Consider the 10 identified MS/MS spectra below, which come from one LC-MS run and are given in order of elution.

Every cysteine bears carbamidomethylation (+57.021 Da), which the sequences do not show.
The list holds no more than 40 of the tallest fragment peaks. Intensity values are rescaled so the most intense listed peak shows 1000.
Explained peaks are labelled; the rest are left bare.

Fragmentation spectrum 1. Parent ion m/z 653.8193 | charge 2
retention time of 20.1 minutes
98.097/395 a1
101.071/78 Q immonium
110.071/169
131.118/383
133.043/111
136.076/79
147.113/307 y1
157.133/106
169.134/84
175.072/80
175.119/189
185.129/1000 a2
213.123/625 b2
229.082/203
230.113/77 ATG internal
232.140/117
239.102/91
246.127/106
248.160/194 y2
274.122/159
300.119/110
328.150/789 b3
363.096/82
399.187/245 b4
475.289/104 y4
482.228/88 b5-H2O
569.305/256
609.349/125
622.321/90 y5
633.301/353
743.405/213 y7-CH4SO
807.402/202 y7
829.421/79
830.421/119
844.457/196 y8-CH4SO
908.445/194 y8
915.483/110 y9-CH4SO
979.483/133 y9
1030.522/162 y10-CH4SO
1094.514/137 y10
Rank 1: [Delta:H(2)C(2)]-VSDATGQM[Oxidation]NLTK [probable]
Cleavages seen: 8 of 11; Neutral mass: 1305.624 Da

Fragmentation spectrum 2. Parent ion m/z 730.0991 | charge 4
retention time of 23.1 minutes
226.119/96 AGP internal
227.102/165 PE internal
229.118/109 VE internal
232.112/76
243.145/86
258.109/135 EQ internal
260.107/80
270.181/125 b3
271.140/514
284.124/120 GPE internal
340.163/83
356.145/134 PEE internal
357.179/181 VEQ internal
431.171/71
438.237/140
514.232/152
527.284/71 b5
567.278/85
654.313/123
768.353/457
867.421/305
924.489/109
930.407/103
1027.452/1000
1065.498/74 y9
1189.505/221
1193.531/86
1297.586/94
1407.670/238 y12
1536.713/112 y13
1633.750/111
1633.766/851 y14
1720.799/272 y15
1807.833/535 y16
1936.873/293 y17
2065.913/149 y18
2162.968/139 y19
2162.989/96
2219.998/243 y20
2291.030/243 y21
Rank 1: AVVEQVAGPEESSPEGERPHQAEAQER as its M+1 isotope [secure]
Cleavages seen: 13 of 26; Neutral mass: 2916.367 Da (M+1 peak)

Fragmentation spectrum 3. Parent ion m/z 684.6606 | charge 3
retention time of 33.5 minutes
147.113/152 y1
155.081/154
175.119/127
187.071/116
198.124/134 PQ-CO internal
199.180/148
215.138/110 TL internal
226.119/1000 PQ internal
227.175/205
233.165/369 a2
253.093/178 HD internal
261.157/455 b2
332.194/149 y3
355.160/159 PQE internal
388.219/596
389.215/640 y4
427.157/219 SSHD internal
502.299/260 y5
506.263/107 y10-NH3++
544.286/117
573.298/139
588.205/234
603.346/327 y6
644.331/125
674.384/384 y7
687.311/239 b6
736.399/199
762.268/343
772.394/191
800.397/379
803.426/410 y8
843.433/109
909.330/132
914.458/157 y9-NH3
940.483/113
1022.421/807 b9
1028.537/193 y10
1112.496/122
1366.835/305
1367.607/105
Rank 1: LFSSHDYGDPQEATLGANK as its M+2 isotope [secure]
Cleavages seen: 10 of 18; Neutral mass: 2050.960 Da (M+2 peak)

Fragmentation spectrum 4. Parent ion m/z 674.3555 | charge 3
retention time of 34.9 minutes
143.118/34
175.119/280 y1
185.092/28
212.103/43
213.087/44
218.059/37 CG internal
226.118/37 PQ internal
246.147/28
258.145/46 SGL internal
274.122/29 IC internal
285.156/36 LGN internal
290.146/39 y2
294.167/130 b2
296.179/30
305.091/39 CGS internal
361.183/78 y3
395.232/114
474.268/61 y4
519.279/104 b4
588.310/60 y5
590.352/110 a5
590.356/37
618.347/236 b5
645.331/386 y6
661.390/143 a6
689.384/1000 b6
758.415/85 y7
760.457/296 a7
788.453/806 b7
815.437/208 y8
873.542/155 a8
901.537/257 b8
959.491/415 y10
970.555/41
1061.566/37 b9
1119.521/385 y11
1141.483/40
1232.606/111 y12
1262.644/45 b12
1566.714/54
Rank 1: HRPQVAVICGSGLGNLADR as its M+1 isotope [secure]
Cleavages seen: 15 of 18; Neutral mass: 2020.045 Da (M+1 peak)

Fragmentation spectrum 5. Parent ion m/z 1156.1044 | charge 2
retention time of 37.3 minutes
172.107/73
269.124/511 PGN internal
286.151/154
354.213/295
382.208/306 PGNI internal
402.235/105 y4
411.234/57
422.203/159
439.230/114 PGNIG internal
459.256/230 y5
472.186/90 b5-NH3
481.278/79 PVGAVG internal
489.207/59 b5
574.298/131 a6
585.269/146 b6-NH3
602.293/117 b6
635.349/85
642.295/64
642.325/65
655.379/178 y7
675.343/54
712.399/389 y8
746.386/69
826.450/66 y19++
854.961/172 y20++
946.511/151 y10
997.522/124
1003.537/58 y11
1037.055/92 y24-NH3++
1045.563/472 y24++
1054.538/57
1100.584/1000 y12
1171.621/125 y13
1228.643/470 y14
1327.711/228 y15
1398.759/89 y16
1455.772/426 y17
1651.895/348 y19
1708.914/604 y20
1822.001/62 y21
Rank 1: GYPGNIGPVGAVGAPGPHGPVGPTGK as its M+1 isotope [secure]
Cleavages seen: 16 of 25; Neutral mass: 2310.194 Da (M+1 peak)

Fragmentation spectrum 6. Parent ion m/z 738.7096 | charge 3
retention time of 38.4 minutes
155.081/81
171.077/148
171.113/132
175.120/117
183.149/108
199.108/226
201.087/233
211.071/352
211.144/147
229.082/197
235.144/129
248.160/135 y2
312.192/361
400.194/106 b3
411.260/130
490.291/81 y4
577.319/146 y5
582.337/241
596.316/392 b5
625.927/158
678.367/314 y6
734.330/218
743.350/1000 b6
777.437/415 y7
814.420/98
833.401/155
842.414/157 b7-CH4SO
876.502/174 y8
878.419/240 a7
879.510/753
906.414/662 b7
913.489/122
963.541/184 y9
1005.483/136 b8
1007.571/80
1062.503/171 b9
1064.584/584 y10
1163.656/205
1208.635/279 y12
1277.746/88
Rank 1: NREPVM[Oxidation]YVGSTSVVTSELTK as its M+1 isotope [secure]
Cleavages seen: 14 of 19; Neutral mass: 2213.107 Da (M+1 peak)

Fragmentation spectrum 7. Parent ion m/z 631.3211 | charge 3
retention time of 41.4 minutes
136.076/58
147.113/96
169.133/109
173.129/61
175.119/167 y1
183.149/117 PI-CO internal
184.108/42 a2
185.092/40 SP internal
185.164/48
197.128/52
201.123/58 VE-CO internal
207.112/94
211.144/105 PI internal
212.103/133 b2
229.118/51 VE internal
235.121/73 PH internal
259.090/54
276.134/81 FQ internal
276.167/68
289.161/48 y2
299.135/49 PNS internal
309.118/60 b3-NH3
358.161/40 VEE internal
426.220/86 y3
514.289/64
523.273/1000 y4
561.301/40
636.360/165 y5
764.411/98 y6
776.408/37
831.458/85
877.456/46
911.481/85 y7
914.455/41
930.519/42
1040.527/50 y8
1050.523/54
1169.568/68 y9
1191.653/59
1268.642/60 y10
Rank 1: NPNSPIVEEFQIPHNR as its M+1 isotope [secure]
Cleavages seen: 11 of 15; Neutral mass: 1890.941 Da (M+1 peak)

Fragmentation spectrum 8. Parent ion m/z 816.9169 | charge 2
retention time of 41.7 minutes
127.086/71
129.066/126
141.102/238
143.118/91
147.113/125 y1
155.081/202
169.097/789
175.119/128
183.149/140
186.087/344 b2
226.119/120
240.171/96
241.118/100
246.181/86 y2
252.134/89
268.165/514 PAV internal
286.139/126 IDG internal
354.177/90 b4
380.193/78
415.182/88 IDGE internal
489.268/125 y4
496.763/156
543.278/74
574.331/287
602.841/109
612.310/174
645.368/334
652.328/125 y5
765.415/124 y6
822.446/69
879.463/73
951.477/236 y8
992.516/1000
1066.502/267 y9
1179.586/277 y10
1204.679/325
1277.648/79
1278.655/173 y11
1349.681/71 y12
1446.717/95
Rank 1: GQPAVIDGELYNEVK as its M+1 isotope [secure]
Cleavages seen: 11 of 14; Neutral mass: 1631.819 Da (M+1 peak)

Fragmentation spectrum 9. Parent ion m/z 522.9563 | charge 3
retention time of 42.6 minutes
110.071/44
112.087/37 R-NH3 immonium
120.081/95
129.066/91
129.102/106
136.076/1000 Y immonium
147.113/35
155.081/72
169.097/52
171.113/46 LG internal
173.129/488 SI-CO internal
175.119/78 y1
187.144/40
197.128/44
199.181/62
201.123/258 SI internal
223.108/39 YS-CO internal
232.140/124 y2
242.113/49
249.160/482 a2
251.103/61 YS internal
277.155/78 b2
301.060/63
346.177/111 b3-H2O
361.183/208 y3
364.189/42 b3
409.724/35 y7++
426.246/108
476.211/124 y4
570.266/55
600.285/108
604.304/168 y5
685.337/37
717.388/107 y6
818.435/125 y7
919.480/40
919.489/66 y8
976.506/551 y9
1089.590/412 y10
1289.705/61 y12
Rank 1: LYSILGTTLKDEGR as its M+1 isotope [secure]
Cleavages seen: 12 of 13; Neutral mass: 1565.847 Da (M+1 peak)

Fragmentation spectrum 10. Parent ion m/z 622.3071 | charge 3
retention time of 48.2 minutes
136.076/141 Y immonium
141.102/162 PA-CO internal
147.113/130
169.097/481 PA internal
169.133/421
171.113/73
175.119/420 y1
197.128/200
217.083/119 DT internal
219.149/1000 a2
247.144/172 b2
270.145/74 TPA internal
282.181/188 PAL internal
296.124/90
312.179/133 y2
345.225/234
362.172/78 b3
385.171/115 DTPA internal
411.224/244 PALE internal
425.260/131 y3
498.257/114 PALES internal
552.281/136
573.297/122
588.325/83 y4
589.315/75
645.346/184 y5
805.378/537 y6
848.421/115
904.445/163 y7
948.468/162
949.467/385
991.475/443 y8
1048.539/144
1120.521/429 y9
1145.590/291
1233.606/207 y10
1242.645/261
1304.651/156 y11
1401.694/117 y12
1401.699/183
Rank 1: FVDTPALESVCGYLHR as its M+1 isotope [secure]
Cleavages seen: 14 of 15; Neutral mass: 1863.899 Da (M+1 peak)

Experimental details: The sample comes from Canis lupus familiaris. 48 h serum-free DMEM conditioned medium; TCA/deoxycholate precipitation, DTT/IAA, trypsin digestion; EASY-nLC 1200 C18 2 h gradient; Q Exactive Plus DDA top-12. Sample details: strain: adipose-derived mesenchymal stem cells; material: secretome (conditioned culture medium); health: healthy donor; medium: serum-free DMEM low glucose, 48 h; extract: TCA/deoxycholate protein precipitation, trypsin digest. The protease used was trypsin. Acquisition instrument: Q Exactive Plus.